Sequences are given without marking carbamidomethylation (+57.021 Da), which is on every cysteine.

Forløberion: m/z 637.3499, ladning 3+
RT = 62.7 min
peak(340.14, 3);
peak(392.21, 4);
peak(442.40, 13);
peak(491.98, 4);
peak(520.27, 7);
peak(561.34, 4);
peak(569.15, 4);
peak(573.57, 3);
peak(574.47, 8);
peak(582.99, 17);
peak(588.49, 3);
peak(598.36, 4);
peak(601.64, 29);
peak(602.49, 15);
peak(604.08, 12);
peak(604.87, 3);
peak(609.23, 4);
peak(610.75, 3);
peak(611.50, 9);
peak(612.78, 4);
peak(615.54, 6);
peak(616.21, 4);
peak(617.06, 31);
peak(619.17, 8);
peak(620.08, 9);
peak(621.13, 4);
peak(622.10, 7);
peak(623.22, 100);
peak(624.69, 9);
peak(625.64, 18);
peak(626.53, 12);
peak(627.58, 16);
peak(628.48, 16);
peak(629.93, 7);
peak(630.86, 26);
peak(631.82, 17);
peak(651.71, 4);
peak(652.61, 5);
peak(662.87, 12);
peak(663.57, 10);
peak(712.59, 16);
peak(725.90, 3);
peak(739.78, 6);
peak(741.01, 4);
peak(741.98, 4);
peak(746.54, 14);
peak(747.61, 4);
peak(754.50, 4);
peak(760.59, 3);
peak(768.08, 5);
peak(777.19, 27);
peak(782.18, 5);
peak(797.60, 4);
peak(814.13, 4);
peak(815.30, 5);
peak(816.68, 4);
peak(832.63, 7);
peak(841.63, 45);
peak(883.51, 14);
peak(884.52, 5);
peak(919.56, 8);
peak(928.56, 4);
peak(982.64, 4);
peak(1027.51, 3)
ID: (carb)-GKEEVASALVHILQSTGK (high) or GK(carb)EEVASALVHILQSTGK (very low)
Same sequence; the site is what is uncertain.
Mods: carbamylation on the N-terminus
Monoisotopic mass: 1909.0269 Da
Precursor mass error: +0.5 ppm
Explained intensity: 34%
From protein: Ras/Rap GTPase-activating protein SynGAP (Syngap1, F6SEU4)
Protein's organism: Mus musculus
Measured neutral mass: 1909.028 Da
Annotated peaks under the best match: 340.14 = b3-H2O, 392.21 = y4, 442.40 = y8++ or y13+++, 491.98 = y9++, 520.27 = y5, 582.99 = b11++, 604.08 = y17+++, 627.58 = y12++, 662.87 = y13++, 712.59 = y14++, 746.54 = y7, 747.61 = y7 13C, 777.19 = y15++, 815.30 = b8, 841.63 = y16++, 883.51 = y8, 884.52 = y8 13C, 928.56 = b9, 982.64 = y9, 1027.51 = b10

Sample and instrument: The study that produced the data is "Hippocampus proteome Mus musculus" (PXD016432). Taxon: Mus musculus. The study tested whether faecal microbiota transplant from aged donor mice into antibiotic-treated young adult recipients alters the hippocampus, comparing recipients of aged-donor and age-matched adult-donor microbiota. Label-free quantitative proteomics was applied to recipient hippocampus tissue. The protein sample was treated with trypsin for digestion. Spectra were acquired by CID fragmentation; the instrument was Orbitrap Fusion ETD. Fragment tolerance: 0.5 m/z.